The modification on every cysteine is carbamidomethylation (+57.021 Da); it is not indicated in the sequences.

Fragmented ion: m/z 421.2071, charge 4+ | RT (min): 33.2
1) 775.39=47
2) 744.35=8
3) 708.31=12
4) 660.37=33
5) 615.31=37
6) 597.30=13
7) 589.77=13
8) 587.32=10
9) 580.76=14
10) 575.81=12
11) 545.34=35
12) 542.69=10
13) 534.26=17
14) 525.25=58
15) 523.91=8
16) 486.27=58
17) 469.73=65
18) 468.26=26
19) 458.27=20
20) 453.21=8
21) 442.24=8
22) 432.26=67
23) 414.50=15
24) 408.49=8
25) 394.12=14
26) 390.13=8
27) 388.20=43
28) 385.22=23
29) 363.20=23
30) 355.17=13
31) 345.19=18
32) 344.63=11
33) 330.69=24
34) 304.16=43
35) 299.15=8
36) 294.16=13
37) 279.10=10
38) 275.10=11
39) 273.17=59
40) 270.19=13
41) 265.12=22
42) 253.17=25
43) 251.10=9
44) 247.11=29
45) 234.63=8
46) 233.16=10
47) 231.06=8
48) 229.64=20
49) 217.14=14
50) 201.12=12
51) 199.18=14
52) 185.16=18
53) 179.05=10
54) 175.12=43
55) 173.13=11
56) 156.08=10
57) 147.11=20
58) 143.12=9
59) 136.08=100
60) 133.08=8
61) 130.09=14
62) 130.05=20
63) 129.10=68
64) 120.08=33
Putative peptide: LRDTEEYDDLKER
Confidence: 99%
PTMs: none; Formula: C70H112N20O28; Monoisotopic mass: 1680.7955 Da; Matched intensity: 64%; Cleavages seen: 11 of 12
Explained peaks: imm(Y) (136.08); y(1) (175.12); internal DD (231.06); b(4)-H2O²⁺ (234.63); internal YD-CO (251.10); b(2)-NH3 (253.17); b(2) (270.19); y(4)²⁺ (273.17); internal YD (279.10); b(5)-H2O²⁺ (299.15); y(2) (304.16); y(5)²⁺ (330.69); b(3) (385.22); y(6)²⁺ (388.20); internal YDD (394.12); y(3) (432.26); a(4) (458.27); b(4)-H2O (468.26); y(7)²⁺ (469.73); b(4) (486.27); y(8)-H2O²⁺ (525.25); y(8)²⁺ (534.26); y(4) (545.34); a(5) (587.32); y(9)-H2O²⁺ (589.77); b(5)-H2O (597.30); b(5) (615.31); y(5) (660.37); b(6) (744.35); y(6) (775.39)

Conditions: Origin (species): Giardia lamblia ATCC 50803. Proteomic comparison of two UV-mutagenesis-derived, in vitro selected metronidazole-resistant Giardia intestinalis lines (M1, M2) and a spontaneous sensitive revertant (M1NR) with their parental line WB-C6, to find changes underlying metronidazole resistance. Four replicates per line were grown without metronidazole; M1 was also grown with 20 µM metronidazole. The sample: material: trophozoite cells; medium: TYI-S-33; strain: WB-C6; genotype: parental, metronidazole sensitive. The peptides come from proteins digested with trypsin. Mass spectrometer Q Exactive Plus, fragmentation HCD.